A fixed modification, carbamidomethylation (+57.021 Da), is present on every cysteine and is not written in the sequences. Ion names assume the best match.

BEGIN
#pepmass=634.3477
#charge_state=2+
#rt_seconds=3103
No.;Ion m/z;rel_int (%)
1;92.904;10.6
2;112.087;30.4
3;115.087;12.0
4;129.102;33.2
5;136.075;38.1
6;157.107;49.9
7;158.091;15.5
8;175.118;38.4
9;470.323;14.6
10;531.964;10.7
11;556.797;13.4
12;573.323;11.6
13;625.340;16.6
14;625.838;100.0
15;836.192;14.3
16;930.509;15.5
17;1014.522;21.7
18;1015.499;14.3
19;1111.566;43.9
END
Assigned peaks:
y1+ +R	175.118
y8+	1014.522
b8+	930.509
y1-H2O+	157.107
y1-NH3+	158.091
p-H2O++	625.340
p-NH3++	625.838
immonium R-NH3	112.087
immonium Y	136.075
Matches:
#1 RPPLYFVGYR (prob. 0.90)
Modifications: none
Chemical formula: C62H90N16O13
Theoretical neutral mass: 1266.6873 Da
Precursor error: -5.1 ppm
Intensity explained: 65%
Bond coverage: 3 of 9
Source protein: DUF4261 domain-containing protein (NITMOv2_4327, A0A0K2GIA8)
Position in protein: 14-23
Protein's organism: Nitrospira moscoviensis
Measured neutral mass: 1266.681 Da
Order not shown by the fragments: R1-P2, P3-G8

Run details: The sample was prepared from Nitrospira moscoviensis. Recorded for this sample: run type: fraction series; strain: M-1; genome: NZ_CP011801.1; material: cells; medium: NOB mineral salts medium with nitrite; setting: membrane bioreactor, steady state; extract: soluble protein fraction, high pH reversed-phase fractionated; fraction: high pH fraction 7. The peptides result from digestion with trypsin. Recorded on Q Exactive.